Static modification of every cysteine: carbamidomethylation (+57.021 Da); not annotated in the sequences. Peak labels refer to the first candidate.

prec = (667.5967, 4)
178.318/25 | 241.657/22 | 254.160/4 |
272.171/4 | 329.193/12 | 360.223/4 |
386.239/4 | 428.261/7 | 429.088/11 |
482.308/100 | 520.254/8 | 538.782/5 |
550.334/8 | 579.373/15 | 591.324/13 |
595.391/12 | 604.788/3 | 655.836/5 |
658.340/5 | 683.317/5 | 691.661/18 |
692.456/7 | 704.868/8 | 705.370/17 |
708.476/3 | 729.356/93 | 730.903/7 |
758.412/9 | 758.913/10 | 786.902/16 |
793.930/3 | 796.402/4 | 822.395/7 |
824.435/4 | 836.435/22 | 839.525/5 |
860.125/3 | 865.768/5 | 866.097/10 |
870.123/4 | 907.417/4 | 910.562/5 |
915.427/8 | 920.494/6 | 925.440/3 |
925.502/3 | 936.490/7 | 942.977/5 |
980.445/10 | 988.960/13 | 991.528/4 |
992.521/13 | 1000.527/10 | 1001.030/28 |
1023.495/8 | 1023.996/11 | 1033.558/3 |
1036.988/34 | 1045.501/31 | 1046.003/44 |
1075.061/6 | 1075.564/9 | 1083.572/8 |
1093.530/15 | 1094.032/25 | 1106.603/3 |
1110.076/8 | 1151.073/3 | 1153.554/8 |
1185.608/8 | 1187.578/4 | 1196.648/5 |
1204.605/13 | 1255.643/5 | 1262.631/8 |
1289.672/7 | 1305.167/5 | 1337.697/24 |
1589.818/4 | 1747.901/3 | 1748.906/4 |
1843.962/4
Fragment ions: 241.657 = y4^2; 254.160 = y2-18; 272.171 = y2; 360.223 = c3; 482.308 = y4; 520.254 = c4; 579.373 = z5; 595.391 = y5; 683.317 = c5; 691.661 = b18^3; 692.456 = z6; 708.476 = y6; 729.356 = b19^3; 730.903 = y13^2; 758.412 = z14^2; 758.913 = z14^2 M+1; 796.402 = c6; 822.395 = c14^2; 839.525 = z7; 910.562 = z8; 915.427 = c16^2; 925.440 = c7; 936.490 = y17-17^2; 980.445 = b17^2; 988.960 = c17^2; 1036.988 = b18^2; 1045.501 = c18^2; 1046.003 = c18^2 M+1; 1075.061 = z19^2; 1075.564 = z19^2 M+1; 1093.530 = b19^2; 1094.032 = b19^2 M+1; 1153.554 = c9; 1204.605 = z21^2; 1255.643 = c22^2
Proposed sequence: KDVCYLEIDAPQGHDAFLIPIPR [high, 99%]
Modifications: only the fixed ones | Formula: C121H187N31O35S | Calculated monoisotopic mass: 2666.3527 Da | Bond coverage: 16 of 22 | Observed mass: 2666.358 Da

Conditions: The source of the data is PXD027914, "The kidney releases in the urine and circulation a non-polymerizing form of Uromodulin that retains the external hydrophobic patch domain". Sample details: organism: Homo sapiens; method: Orbitrap Fusion Lumos, trypsin digest, EThcD. Digested with trypsin. Dissociation method: EThcD.